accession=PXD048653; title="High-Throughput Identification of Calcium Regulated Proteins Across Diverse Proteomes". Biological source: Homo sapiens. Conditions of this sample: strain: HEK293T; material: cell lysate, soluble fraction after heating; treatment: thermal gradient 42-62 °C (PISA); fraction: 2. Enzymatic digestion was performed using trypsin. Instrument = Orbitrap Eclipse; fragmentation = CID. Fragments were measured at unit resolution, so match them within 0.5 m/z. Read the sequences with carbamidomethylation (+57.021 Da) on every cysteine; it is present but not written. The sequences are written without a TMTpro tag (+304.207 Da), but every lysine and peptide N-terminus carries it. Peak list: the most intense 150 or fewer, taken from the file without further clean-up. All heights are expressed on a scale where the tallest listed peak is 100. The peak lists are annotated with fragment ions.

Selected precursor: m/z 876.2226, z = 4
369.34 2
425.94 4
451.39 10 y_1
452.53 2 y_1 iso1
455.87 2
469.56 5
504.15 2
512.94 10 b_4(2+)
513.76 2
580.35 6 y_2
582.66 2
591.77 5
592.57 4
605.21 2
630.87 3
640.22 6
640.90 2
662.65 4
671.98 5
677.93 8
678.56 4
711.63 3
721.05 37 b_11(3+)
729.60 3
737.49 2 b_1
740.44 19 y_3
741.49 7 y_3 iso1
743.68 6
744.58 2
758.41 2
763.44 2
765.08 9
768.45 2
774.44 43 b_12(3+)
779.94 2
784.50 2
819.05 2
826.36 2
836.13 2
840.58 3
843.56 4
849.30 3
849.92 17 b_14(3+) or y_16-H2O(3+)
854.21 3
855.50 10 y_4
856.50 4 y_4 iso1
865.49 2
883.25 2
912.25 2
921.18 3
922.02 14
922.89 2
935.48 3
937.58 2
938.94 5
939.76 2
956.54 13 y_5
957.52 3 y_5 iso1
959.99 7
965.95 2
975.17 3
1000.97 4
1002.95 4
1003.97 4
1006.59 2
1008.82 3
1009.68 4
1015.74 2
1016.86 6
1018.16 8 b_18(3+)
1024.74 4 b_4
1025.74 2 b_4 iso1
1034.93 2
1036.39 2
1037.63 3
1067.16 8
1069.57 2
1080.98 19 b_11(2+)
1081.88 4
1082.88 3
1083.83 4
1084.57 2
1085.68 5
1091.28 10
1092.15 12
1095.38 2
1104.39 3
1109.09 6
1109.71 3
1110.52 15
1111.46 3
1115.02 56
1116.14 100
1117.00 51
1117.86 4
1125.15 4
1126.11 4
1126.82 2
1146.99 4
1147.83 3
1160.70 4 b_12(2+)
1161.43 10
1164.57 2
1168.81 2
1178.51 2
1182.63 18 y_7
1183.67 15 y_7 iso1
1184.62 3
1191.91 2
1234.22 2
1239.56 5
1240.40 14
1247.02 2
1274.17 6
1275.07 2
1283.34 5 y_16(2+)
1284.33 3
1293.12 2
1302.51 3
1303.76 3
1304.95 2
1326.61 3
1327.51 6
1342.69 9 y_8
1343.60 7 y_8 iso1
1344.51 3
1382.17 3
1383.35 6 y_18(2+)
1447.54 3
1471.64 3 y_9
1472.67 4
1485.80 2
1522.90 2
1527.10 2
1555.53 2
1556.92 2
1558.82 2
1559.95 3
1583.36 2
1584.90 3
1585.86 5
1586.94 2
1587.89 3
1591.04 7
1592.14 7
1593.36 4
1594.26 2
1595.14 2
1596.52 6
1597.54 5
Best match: KLSSPSNYKLECPETDCEK, confident
PTMs: only the fixed ones
Mass error: -0.7 ppm
Backbone bonds with an ion: 11 of 18
From protein: Interferon-induced protein with tetratricopeptide repeats 5 (IFIT5, Q13325)
Residues: 126-144
Residues whose order the peaks leave open: L2-S3, P5-L10, P13-E14